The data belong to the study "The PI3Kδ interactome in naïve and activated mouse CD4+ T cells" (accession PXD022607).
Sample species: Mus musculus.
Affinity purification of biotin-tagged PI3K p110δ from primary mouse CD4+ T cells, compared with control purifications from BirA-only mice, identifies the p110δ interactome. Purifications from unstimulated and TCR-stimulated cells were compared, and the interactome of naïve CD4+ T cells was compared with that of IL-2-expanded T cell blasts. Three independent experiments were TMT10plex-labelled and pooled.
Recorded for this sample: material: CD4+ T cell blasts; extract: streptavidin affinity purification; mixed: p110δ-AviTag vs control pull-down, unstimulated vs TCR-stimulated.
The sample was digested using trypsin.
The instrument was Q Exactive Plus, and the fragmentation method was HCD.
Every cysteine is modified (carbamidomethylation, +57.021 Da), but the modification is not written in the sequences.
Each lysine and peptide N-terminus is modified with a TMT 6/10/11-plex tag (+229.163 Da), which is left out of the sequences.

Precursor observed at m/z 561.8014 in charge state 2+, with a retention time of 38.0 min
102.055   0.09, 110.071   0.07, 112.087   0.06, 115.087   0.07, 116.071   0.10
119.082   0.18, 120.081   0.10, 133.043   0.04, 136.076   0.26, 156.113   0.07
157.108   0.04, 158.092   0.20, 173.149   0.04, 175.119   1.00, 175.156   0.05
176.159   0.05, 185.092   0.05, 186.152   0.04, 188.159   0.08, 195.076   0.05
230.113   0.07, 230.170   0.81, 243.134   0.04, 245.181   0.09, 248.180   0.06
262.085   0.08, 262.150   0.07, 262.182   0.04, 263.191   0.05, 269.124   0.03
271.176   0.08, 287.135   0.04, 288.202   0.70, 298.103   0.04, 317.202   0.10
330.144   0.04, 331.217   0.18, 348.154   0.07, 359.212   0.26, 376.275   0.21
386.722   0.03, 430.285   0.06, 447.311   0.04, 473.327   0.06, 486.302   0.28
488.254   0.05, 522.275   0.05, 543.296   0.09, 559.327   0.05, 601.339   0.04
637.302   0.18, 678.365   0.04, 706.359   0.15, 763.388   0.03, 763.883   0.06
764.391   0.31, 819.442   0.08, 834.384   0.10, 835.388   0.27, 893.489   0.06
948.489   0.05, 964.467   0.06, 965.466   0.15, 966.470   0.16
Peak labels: immonium E at 102.055; immonium R-NH3 at 112.087; immonium Y at 136.076; y1-H2O at 157.108; y1-NH3 at 158.092; y1 at 175.119; whole tag at 230.170; y2-NH3 at 271.176; y2 at 288.202; y4 at 486.302; b2 at 522.275; b3 at 637.302; b6 at 948.489
Potential peptides:
1. YEDPTLR [35%]